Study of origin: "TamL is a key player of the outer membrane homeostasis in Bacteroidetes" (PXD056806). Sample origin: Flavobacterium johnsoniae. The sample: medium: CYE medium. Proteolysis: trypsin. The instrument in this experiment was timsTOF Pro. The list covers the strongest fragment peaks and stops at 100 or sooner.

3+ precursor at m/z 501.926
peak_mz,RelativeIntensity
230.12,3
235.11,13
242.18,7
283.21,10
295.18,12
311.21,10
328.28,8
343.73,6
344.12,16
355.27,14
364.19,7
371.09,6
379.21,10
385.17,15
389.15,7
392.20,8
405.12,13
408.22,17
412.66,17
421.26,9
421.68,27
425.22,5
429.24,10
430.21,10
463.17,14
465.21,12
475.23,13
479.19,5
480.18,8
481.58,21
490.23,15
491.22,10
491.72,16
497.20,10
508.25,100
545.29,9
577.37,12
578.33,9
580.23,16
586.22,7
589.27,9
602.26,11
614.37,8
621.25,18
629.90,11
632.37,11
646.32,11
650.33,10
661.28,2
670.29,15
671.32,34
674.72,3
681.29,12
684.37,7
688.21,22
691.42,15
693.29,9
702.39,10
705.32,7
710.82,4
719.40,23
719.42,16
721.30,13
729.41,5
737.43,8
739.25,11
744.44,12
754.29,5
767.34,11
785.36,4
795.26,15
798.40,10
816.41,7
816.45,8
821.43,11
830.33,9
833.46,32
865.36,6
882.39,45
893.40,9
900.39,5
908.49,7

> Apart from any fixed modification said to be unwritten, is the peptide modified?
No.

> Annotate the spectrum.
b2 at 242.18, b3 at 355.27, internal ISY at 364.19, y3 at 379.21, b7-H2O²⁺ at 408.22, internal SYNN at 479.19, y4-H2O at 490.23, y4-NH3 at 491.22, y4 at 508.25, y5 at 671.32, b6-NH3 at 702.39, b6 at 719.42, y6-H2O at 767.34, y6 at 785.36, b7-NH3 at 816.41, b7 at 833.46, y7-NH3 at 882.39

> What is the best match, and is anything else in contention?
KIISYNNYEGFR (prob. 0.99)

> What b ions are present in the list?
b2, b3, b6 and b7.

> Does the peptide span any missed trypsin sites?
Total missed: 1 (after K1).

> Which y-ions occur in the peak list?
y3, y4, y5 and y6.